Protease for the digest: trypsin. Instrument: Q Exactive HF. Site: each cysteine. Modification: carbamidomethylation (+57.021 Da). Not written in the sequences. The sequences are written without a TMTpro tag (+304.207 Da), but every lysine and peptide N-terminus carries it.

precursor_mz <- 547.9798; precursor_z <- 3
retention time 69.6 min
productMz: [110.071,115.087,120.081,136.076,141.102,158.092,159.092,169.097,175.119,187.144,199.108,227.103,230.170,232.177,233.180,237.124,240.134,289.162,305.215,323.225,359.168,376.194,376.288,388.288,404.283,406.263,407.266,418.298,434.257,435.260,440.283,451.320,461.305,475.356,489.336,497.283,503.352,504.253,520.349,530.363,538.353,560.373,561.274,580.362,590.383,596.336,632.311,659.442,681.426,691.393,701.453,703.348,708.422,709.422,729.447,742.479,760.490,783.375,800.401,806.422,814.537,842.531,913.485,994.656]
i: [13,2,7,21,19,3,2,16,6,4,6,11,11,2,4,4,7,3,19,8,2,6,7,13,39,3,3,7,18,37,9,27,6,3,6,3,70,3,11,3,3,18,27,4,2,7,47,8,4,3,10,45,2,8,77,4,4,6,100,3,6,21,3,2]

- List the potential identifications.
  VVPELPAAGQSGGR (99%)

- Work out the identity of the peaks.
  141.10	int. PA-CO
158.09	y1-NH3
169.10	int. PA
175.12	y1
199.11	int. PE-CO
227.10	int. PE
240.13	int. PAA
289.16	y3
305.22	tag ion
359.17	y4-NH3
376.19	y4
376.29	a1
404.28	b1
475.36	a2
503.35	b2
504.25	y5
561.27	y6
632.31	y7
701.45	a4
703.35	y8
729.45	b4
783.38	y9-NH3
800.40	y9
814.54	a5
842.53	b5
913.49	y10

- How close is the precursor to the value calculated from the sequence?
  Taking 547.9796 as the calculated m/z, the error equals +0.3 ppm.

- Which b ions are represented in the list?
  b1, b2, b4 and b5.

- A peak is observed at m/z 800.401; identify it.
  The ion observed at m/z 800.401 is y9. It represents the last 9 residues (PAAGQSGGR), charge 1+.